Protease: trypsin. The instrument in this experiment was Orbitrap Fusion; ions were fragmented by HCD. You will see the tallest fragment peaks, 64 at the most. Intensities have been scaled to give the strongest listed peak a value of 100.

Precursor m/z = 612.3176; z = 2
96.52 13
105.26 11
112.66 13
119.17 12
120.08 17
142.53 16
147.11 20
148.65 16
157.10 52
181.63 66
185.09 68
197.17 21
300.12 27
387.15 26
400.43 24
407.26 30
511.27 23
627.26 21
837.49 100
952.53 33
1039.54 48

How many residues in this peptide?
11 residues.

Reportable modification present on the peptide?
Modifications to report: none.

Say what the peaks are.
120.08: imm. F, 147.11: y1, 157.10: a2, 185.09: b2, 300.12: int. PSD, 387.15: b4, 407.26: y3, 511.27: y9-H2O++, 837.49: y7, 952.53: y8, 1039.54: y9

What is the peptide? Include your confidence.
SPSDPSFVLFK (0.99)

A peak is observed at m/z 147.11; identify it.
That's y1 at m/z 147.11, in other words the last residue (K), charge 1+.

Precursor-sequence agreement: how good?
Error in ppm: -2.2 (calculated m/z 612.3190).

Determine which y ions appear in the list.
y1, y3, y7, y8 and y9.